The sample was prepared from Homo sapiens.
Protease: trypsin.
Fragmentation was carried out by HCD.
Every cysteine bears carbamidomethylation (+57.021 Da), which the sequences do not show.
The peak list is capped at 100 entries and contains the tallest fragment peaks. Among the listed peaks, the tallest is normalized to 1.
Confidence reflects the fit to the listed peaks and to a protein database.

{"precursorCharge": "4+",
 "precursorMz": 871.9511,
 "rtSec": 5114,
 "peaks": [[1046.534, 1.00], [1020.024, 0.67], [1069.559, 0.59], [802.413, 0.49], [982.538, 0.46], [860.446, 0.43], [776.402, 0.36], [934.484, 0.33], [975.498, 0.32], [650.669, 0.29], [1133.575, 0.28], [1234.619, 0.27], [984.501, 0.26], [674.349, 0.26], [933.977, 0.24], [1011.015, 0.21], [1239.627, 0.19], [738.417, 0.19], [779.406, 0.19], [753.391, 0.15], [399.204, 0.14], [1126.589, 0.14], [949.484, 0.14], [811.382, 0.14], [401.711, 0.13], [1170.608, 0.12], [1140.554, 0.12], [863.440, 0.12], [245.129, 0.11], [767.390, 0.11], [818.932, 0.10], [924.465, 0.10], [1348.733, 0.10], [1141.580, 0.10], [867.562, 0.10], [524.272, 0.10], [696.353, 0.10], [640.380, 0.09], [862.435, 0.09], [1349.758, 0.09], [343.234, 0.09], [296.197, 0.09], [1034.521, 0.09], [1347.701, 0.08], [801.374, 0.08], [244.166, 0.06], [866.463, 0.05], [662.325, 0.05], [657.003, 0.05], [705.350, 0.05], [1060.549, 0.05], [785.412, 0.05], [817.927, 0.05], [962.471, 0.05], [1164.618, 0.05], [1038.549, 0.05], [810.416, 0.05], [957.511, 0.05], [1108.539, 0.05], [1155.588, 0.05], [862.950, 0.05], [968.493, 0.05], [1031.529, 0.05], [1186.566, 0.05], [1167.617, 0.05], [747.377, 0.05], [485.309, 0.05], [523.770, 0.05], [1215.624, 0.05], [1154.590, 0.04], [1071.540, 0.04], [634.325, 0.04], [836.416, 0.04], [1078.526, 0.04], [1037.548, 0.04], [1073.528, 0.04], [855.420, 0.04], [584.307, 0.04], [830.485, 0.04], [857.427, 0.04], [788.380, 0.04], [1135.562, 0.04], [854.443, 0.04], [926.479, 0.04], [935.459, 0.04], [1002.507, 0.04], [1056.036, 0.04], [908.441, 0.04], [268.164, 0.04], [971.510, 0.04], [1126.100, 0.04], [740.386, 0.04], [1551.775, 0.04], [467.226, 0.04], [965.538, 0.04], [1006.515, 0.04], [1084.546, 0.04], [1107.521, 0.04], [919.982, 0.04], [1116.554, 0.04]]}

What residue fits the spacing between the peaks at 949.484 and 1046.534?
Peak-to-peak difference 97.050; matches proline (P), residue mass 97.053.

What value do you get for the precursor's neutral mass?
3483.775 Da; that is (m/z − 1.00728) times 4.

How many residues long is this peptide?
It has 35 residues.

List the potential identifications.
1) GGKPQFGLGELSAHATPAFTAVLTSPFPASGM[+15.9949]PVK - near certain

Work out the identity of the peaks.
- internal-PF, 245.129
- y3, 343.234
- y8++, 401.711
- y10++, 523.770
- y6, 634.325
- y13++, 674.349
- y8-CH4SO, 738.417
- b16-H2O++, 767.390
- b16++, 776.402
- y8, 802.413
- b18++, 860.446
- b19++, 933.977
- b19++ isotope, 934.484
- y9, 949.484
- y29+++, 957.511
- b10, 971.510
- b20-H2O++, 975.498
- y10-CH4SO, 982.538
- b20++, 984.501
- y30+++, 1006.515
- b21-H2O++, 1011.015
- b21++, 1020.024
- y10, 1046.534
- b22-H2O++, 1060.549
- b22++, 1069.559
- y11-NH3, 1116.554
- b23++, 1126.100
- y11, 1133.575
- b12-NH3, 1154.590
- b12-NH3 isotope, 1155.588
- b24-H2O++, 1167.617
- y12, 1234.619
- y13, 1347.701
- b16, 1551.775

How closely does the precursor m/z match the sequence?
Theoretical m/z = 871.9538, thus error = -3.1 ppm.

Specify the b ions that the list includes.
b10, b16, b18, b19, b20, b21, b22 and b23.